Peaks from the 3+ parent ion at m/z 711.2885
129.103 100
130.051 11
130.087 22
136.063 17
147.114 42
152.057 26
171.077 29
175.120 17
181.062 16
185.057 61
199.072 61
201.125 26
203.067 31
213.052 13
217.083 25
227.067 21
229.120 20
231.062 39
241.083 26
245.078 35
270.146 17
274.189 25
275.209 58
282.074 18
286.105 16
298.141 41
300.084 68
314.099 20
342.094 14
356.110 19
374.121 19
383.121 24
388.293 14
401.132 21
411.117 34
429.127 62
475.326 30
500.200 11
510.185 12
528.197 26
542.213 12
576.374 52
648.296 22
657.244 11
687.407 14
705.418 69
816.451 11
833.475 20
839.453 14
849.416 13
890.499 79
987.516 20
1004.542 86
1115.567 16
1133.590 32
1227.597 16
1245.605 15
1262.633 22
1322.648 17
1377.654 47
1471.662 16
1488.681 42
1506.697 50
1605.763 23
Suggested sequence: DDS[Phospho]EVEDEENGQETSIKK
Confidence: 99%
Alternatives: none in contention
Modifications: phosphorylation on S3
Matched intensity: 67%
Backbone bonds with an ion: 15 of 17
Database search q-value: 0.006
From protein: non-specific serine/threonine protein kinase (A0A913YCT5)
Species: Exaiptasia diaphana
Measured neutral mass: 2130.844 Da
Cleavage: one end was not made by the enzyme
Peak assignments: 147.114 -> y1, 275.209 -> y2, 388.293 -> y3, 475.326 -> y4, 576.374 -> y5, 705.418 -> y6, 833.475 -> y7, 890.499 -> y8, 1004.542 -> y9, 1133.590 -> y10, 1262.633 -> y11, 1377.654 -> y12, 1506.697 -> y13, 1605.763 -> y14, 231.062 -> b2, 129.103 -> y1-H2O, 130.087 -> y1-NH3, 687.407 -> y6-H2O, 816.451 -> y7-NH3, 987.516 -> y9-NH3, 1115.567 -> y10-H2O, 1245.605 -> y11-NH3, 1488.681 -> y13-H2O, 213.052 -> b2-H2O, 300.084 -> b3-H3PO4, 429.127 -> b4-H3PO4, 528.197 -> b5-H3PO4, 657.244 -> b6-H3PO4, 203.067 -> a2, 201.125 -> SI internal, 217.083 -> ED-CO internal, 227.067 -> ED-H2O internal, 229.120 -> EV internal, 245.078 -> ED internal, 356.110 -> EDE-H2O internal, 374.121 -> EDE internal

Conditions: Sample source (organism): Exaiptasia diaphana. Conditions of this sample: material: whole anemones; extract: TiO2 phosphopeptide enrichment after high pH fractionation. The digesting enzyme was trypsin. Note that fragments of known charge are reported as if singly charged.